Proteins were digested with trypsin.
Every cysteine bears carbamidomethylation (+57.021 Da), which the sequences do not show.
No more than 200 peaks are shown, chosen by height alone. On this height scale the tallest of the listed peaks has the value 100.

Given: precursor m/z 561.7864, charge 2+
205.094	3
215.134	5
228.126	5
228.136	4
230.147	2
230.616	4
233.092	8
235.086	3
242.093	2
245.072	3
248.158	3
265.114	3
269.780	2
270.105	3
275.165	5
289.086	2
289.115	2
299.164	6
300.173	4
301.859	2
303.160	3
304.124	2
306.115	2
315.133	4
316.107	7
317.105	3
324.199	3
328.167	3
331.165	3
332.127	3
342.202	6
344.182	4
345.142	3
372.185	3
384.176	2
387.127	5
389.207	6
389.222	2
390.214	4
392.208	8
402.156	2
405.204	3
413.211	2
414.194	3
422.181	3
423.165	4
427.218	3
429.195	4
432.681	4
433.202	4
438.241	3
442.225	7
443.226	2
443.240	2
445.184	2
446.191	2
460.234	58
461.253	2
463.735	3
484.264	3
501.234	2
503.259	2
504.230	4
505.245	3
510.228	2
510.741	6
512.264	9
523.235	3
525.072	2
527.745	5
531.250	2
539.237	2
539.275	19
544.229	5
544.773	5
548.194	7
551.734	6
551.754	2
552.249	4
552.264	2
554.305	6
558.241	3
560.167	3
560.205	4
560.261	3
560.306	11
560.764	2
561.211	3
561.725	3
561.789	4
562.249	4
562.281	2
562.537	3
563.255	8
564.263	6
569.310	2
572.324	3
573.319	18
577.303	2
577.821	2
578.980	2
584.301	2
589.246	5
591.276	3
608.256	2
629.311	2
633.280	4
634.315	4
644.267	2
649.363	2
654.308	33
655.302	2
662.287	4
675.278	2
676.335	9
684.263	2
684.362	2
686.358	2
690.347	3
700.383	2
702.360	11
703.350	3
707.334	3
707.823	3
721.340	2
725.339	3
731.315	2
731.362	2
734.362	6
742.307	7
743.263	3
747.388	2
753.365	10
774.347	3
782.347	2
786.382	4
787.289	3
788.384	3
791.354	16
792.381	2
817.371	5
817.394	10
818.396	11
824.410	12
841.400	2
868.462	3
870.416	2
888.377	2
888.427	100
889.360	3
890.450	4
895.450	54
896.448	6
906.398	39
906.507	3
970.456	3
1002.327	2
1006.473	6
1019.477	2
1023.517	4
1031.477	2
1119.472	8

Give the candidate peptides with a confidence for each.
VQAAVDFASSK [99%]

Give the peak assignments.
228.136 (b2), 303.160 (y3-H2O), 392.208 (y4), 503.259 (y10-H2O++), 512.264 (y10++), 539.275 (y5), 561.789 (parent++), 584.301 (b6), 654.308 (y6), 731.362 (b7), 753.365 (y7), 824.410 (y8), 895.450 (y9), 896.448 (y9 13C), 1006.473 (y10-NH3), 1023.517 (y10)